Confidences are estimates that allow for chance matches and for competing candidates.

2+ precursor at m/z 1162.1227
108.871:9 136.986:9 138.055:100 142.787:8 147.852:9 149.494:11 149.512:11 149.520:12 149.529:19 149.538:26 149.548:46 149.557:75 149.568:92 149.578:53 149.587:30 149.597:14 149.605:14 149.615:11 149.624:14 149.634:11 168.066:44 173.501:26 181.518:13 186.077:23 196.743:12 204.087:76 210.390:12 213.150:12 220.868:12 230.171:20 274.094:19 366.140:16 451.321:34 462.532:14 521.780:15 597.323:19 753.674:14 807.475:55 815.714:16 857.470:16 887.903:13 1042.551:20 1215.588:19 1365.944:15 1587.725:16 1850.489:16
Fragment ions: y1 +K(+304.21) 451.32, y4 +PC(+57.02)V 807.48, b2 +(+304.21)-EY 597.32, b4 +LF 857.47, b6 +NA 1042.55
Potential peptides:
- (+304.21)-EYLFNAIETMPC(+57.02)VK(+304.21) (0.90)
Modifications: a TMTpro tag on the N-terminus, carbamidomethylation on C12 and a TMTpro tag on K14 | Chemical formula: C93[13C]14H169N19[15N]4O29S2 | Matched intensity: 13% | Bonds covered: 5 of 13 | From protein: Ribonucleoside-diphosphate reductase subunit M2 (Rrm2, P11157) | Location: 192-205 | Observed mass: 2322.231 Da | Residues whose order the peaks leave open: E1-Y2, L3-F4, N5-A6, I7-M10, P11-V13

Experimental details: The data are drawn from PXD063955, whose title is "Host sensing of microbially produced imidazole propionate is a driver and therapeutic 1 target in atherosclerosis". The analysed material came from Mus musculus. Protein cleavage by trypsin. The mass spectrometer used was Orbitrap Fusion, with HCD as the fragmentation method.